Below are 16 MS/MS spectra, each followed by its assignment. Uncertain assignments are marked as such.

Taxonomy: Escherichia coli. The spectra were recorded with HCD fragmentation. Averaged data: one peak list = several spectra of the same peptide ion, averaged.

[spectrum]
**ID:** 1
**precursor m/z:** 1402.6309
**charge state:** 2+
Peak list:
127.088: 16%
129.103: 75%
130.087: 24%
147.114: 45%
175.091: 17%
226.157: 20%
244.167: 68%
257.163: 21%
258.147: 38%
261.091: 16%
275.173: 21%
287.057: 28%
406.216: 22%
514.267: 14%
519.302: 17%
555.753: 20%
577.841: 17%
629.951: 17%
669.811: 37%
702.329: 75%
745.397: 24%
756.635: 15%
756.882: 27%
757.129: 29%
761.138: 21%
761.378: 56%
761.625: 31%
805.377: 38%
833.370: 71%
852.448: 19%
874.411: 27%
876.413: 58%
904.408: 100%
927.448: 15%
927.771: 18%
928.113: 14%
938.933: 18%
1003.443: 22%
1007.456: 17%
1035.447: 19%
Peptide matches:
1. IRDEMGMAM(ox)EEGCGIYRTPELMQK [0.85]
2. IRDEMGMAMEEGCGIYRTP(ox)ELMQK [0.05]
The doubt is over which residue is modified.
Theoretical neutral mass: 2803.2471 Da
Assigned peaks for the leading candidate:
y1-H2O: 129.103
y1-NH3: 130.087
y1: 147.114
y2-H2O: 257.163
y2-NH3: 258.147
y2: 275.173
y3: 406.216
b4: 514.267
y4: 519.302
b6: 702.329
y6: 745.397
a7: 805.377
b7: 833.370
a8: 876.413
b8: 904.408

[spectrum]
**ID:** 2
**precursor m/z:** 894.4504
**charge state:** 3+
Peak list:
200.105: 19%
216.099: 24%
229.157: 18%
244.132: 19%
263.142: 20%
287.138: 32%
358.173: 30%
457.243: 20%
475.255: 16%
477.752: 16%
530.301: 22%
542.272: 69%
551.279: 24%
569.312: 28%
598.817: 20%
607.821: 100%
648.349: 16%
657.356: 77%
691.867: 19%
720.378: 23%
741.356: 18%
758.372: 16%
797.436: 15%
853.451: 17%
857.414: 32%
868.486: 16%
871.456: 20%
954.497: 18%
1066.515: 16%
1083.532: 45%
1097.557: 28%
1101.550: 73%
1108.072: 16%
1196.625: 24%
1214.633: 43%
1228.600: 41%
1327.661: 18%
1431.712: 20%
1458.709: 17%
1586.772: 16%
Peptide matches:
1. K(co2)FFPGYVLVQMVMNDASWHLVR [0.90]
Theoretical neutral mass: 2680.3294 Da
Assigned peaks:
y7: 868.486
y9: 1097.557
y19 2+: 1108.072
y10: 1228.600
y11: 1327.661
y12: 1458.709
y13: 1586.772

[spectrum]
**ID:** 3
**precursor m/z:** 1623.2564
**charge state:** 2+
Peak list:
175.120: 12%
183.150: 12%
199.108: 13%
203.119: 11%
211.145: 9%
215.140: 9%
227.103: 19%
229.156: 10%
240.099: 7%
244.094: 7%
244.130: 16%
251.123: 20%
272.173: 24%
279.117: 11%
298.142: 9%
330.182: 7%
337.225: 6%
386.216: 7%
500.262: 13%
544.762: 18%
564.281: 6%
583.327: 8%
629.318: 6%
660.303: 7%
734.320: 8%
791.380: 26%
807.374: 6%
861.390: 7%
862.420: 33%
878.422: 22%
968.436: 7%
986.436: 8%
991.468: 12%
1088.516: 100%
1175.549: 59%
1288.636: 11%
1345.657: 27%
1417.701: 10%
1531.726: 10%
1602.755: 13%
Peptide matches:
1. SDASIYAFLSM(ox)EQAIADAGLSPEAYQNNPR [0.90]
Theoretical neutral mass: 3244.4983 Da
Assigned peaks:
y1: 175.120
int PE-CO: 199.108
int PE: 227.103
int DAG: 244.094
y2: 272.173
int PEA: 298.142
y3: 386.216
y4: 500.262
y6: 791.380
y7: 862.420
y8: 991.468
y9: 1088.516
y10: 1175.549
y11: 1288.636
y12: 1345.657
y14: 1531.726
y15: 1602.755

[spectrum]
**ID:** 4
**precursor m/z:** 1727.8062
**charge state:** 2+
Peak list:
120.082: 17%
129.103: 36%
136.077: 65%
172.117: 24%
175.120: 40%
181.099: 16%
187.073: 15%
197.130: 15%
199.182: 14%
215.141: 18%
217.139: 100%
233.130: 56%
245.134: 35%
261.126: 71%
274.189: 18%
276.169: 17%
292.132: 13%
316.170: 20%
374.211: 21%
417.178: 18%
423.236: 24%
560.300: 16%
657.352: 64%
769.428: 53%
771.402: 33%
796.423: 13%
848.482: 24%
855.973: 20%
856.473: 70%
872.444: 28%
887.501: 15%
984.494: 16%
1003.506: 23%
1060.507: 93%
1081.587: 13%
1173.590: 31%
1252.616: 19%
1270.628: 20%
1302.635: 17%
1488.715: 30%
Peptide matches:
1. MLAM(ox)VLHGM(ox)QGTPYIYQGEEIGMTNPHFTR [0.75]
2. M(ox)LAM(ox)VLHGMQGTPYIYQGEEIGMTNPHFTR [0.05]
The doubt is over which residue is modified.
Assigned peaks for the leading candidate:
immonium F: 120.082
immonium Y: 136.077
y1: 175.120
int GE: 187.073
a2: 217.139
int PY-CO: 233.130
b2: 245.134
int PY: 261.126
y2: 276.169
int YQ: 292.132
b3: 316.170
int PYI: 374.211
y3: 423.236
y4: 560.300
y5: 657.352
y6: 771.402
y7: 872.444
y9: 1060.507
y10: 1173.590
y13: 1488.715

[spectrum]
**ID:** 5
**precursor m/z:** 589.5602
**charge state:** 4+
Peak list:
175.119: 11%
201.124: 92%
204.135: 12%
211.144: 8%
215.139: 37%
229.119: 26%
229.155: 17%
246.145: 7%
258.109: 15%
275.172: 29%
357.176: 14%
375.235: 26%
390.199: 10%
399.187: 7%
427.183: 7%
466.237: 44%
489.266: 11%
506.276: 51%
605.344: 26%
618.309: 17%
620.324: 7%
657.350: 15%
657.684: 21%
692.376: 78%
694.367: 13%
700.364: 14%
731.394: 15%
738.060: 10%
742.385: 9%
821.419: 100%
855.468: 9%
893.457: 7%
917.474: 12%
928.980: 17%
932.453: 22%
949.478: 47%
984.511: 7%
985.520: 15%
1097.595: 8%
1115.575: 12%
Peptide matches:
1. AALELAEQ(deam)REKPTWLEVDAGK [0.70]
2. AALELAEQR(cit)EKPTWLEVDAGK [0.15]
The doubt is over which residue is modified.
Assigned peaks for the leading candidate:
y2: 204.135
y3: 275.172
y4: 390.199
y5: 489.266
y6: 618.309
y17 3+: 657.684
y7: 731.394
y8: 917.474
y10: 1115.575

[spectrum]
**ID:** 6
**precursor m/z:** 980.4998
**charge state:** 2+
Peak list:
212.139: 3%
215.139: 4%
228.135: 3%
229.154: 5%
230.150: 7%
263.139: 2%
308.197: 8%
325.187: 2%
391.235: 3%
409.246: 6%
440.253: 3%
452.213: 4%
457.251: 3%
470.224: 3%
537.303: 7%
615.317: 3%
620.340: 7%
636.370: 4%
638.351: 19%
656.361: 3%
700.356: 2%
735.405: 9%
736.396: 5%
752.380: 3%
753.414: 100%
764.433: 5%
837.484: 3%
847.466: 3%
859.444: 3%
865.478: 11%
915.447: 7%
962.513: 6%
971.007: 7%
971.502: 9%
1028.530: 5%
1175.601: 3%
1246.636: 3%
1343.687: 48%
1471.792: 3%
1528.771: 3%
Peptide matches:
1. EIGSTKPAF(deam)ISQGWGPQR [0.90]
Theoretical neutral mass: 1958.9850 Da
Assigned peaks:
a2: 215.139
y4: 457.251
b5-H2O: 470.224
y6: 700.356
b14 2+: 752.380
y16 2+: 859.444
y8: 915.447
p-H2O 2+: 971.502
y9: 1028.530

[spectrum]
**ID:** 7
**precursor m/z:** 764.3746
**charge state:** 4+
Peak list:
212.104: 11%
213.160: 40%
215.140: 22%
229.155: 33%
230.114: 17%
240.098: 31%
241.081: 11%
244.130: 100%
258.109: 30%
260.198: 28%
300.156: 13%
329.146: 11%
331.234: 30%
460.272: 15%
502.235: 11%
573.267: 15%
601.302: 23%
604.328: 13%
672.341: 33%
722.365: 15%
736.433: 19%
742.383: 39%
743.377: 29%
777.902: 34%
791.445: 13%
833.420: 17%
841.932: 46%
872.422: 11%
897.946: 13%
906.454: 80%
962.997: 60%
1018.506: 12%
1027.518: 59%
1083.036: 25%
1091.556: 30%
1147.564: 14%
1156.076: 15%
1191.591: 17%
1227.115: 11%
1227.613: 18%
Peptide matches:
1. VLADMAAAEQ(deam)ELEQAFERWEYLEALK [0.99]
Theoretical neutral mass: 3053.4692 Da
Assigned peaks:
b2: 213.160
int EQ-CO: 230.114
int EQ-H2O: 240.098
int EQ: 258.109
y2: 260.198
int LAD: 300.156
int EQA: 329.146
y3: 331.234
b6: 601.302
y9 2+: 604.328
b7: 672.341
y11 2+: 742.383
b8: 743.377
y12 2+: 777.902
y13-NH3 2+: 833.420
y13 2+: 841.932
b9: 872.422
y14-NH3 2+: 897.946
y14 2+: 906.454
y15 2+: 962.997
y16-H2O 2+: 1018.506
y16 2+: 1027.518
y17-H2O 2+: 1083.036
y18-H2O 2+: 1147.564

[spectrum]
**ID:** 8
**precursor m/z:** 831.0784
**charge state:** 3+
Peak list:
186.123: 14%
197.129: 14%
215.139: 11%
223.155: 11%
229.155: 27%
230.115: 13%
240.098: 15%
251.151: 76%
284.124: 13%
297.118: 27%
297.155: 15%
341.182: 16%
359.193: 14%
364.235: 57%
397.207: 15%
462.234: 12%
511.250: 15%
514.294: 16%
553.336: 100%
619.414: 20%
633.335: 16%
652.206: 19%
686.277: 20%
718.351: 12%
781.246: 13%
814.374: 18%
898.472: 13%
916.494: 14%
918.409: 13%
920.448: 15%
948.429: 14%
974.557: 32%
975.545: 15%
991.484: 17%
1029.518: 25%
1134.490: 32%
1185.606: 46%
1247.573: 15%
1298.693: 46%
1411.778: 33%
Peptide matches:
1. NGGTATAVSMGNGGVLLADSGAAVSGTR [0.60]
Assigned peaks:
y5-H2O 2+: 251.151
y10: 920.448
y11: 991.484
y14-H2O: 1298.693

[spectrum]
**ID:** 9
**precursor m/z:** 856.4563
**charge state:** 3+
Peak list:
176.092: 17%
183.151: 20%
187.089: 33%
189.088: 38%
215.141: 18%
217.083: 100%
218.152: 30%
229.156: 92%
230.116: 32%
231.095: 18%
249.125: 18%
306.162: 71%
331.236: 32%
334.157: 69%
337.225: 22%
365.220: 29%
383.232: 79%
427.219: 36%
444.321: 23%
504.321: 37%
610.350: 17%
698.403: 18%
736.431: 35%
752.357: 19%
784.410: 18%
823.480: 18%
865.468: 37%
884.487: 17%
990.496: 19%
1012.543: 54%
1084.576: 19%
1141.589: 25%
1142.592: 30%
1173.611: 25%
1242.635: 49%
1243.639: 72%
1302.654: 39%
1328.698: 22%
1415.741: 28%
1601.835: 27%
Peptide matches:
1. SELPAILELWLESTTWGHPFIK [0.55]
2. SELPAILQ(deam)LWLESTTWGHPFIK [0.30]
Assigned peaks for the leading candidate:
a2: 189.088
b2: 217.083
b4: 427.219
y4: 504.321
y6: 698.403
y7: 884.487
y10: 1173.611
y11: 1302.654
y12: 1415.741

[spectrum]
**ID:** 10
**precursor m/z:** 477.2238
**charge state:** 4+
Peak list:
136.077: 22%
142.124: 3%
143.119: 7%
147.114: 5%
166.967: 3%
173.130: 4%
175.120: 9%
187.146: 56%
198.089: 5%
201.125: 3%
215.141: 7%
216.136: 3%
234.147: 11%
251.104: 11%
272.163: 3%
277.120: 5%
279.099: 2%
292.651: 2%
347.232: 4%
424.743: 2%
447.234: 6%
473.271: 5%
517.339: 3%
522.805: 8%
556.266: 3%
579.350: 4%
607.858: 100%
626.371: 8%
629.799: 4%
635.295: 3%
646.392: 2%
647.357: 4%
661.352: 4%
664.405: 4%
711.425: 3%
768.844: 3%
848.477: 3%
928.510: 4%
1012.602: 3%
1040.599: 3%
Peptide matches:
1. ACGAVDYFCQHGHGLISK [0.90]
Theoretical neutral mass: 1904.8662 Da
Assigned peaks:
immonium Y: 136.077
y1: 147.114
y2-H2O: 216.136
y2: 234.147
y3: 347.232
y8 2+: 424.743
y5: 517.339
y7: 711.425
y8: 848.477

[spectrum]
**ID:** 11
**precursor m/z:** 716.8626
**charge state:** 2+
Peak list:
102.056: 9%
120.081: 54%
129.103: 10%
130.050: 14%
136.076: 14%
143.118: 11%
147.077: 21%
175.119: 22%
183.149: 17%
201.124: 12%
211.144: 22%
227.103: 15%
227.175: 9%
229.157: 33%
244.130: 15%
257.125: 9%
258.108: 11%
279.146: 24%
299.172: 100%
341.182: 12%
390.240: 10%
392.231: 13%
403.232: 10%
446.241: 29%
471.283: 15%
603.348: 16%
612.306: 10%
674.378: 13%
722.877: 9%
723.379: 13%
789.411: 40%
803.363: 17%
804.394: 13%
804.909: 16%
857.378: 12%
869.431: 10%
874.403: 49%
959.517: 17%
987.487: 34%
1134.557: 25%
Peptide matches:
1. (carb)-ALAFIAERENQQ [0.90]
Theoretical neutral mass: 1431.7106 Da
Assigned peaks:
immonium E: 102.056
immonium F: 120.081
y1-NH3: 130.050
y1: 147.077
y2-H2O: 257.125
y2-NH3: 258.108
b3: 299.172
int AFIA: 403.232
b4: 446.241
y6: 803.363
y7-NH3: 857.378
y7: 874.403
y8: 987.487
y9: 1134.557

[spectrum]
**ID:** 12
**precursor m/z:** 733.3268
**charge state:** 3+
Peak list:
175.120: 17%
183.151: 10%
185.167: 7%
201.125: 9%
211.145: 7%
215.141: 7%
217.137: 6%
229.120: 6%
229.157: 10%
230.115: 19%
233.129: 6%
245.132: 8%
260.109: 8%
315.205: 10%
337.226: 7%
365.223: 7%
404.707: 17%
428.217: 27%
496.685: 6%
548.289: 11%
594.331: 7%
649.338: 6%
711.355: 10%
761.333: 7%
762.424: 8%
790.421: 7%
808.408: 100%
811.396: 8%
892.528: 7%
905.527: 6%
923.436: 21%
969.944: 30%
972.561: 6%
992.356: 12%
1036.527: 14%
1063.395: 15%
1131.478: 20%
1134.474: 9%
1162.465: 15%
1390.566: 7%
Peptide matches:
1. MQGNFYNDAVIDPYMLER + a sodium ion in place of a proton (+21.982 Da) (site open) [0.99]
Assigned peaks:
y1: 175.120
int ID-CO: 201.125
int ML-CO: 217.137
int ID: 229.120
int ML: 245.132
b2: 260.109
y6 2+: 404.707
y4: 548.289
y5: 711.355
y6: 808.408
y7: 923.436
y16 2+: 969.944
b8: 992.356
y8: 1036.527
b9: 1063.395
a10: 1134.474
b10: 1162.465
b12: 1390.566

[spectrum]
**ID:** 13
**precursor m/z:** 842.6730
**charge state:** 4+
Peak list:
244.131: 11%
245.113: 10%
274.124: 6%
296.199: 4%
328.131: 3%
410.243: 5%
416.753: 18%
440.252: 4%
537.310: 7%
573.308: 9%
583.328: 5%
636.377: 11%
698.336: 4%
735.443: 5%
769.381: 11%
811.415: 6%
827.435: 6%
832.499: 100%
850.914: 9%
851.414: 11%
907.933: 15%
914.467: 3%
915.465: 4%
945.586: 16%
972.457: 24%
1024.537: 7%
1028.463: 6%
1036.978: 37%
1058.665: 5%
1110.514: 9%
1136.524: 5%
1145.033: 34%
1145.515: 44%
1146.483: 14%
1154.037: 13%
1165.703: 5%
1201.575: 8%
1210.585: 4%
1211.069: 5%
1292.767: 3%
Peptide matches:
1. VMVTSHLGRPTEGEYN(mmts)EEFSLLPVVNYLK [0.90]
Theoretical neutral mass: 3366.6628 Da
Assigned peaks:
int PVV: 296.199
int PVVN: 410.243
y7 2+: 416.753
y4: 537.310
int PVVNY: 573.308
y5: 636.377
y6: 735.443
y7: 832.499
y8: 945.586
y9: 1058.665
y11: 1292.767

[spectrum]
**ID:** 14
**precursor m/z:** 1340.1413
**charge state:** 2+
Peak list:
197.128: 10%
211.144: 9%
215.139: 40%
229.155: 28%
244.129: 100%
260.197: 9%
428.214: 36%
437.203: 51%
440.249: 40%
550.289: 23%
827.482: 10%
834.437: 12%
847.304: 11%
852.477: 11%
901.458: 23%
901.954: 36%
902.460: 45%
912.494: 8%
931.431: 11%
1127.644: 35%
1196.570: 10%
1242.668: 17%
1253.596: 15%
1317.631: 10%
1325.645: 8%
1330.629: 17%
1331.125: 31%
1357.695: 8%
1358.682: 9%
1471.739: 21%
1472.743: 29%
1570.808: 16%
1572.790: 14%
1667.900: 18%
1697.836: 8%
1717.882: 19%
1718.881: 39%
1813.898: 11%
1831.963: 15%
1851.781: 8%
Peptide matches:
1. TANGCEAVCIFVNDDGSRPVLEELK [0.90]
Theoretical neutral mass: 2678.2680 Da
Assigned peaks:
y2: 260.197
y7: 827.482
y10: 1127.644
y11: 1242.668
p-H2O 2+: 1331.125
y12: 1357.695
y12 M+1: 1358.682
y13: 1471.739
y13 M+1: 1472.743
y14: 1570.808
y15: 1717.882

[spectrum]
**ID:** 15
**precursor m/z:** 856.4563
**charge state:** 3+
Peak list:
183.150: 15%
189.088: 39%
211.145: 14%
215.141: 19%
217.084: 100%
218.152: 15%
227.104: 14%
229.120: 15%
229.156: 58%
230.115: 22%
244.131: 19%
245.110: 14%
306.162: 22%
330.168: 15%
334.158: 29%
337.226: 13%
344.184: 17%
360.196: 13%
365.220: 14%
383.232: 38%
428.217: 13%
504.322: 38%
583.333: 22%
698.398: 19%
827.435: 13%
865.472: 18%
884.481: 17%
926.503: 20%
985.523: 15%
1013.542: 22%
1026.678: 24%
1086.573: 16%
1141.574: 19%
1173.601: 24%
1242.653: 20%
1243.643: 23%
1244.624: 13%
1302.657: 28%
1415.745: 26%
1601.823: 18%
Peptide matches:
1. SELPALLELWLESTTWGHPFIK [0.85]
2. SELPAILELWLESTTWGHPFIK [0.10]
Theoretical neutral mass: 2566.3472 Da
Assigned peaks for the leading candidate:
a2: 189.088
b2: 217.084
b3: 330.168
y4: 504.322
y6: 698.398
y7: 884.481
y8: 985.523
y9: 1086.573
y10: 1173.601
y11: 1302.657
y12: 1415.745
y13: 1601.823

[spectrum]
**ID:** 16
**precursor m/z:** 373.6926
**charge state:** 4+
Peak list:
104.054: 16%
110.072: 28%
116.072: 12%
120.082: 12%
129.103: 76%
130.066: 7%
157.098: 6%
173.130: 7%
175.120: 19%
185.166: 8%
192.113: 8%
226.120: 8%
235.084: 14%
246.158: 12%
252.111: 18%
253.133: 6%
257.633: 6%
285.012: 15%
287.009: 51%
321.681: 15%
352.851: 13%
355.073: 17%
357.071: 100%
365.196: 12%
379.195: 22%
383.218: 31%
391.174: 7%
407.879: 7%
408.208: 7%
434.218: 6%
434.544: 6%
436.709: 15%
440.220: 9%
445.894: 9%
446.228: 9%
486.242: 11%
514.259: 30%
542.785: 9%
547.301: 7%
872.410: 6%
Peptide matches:
1. (carb)-LNHLVDDKMHAR [0.99]
Theoretical neutral mass: 1490.7412 Da
Assigned peaks:
immonium M: 104.054
immonium H: 110.072
a1: 129.103
b1: 157.098
y1: 175.120
y3 2+: 192.113
y2: 246.158
int NH: 252.111
y6 3+: 253.133
y4 2+: 257.633
y5 2+: 321.681
int NHL: 365.196
y6 2+: 379.195
y3: 383.218
b3-NH3: 391.174
y10 3+: 407.879
y10 3+ M+1: 408.208
y7 2+: 436.709
y11 3+: 445.894
y11 3+ M+1: 446.228
y8 2+: 486.242
y4: 514.259
y9 2+: 542.785
y7: 872.410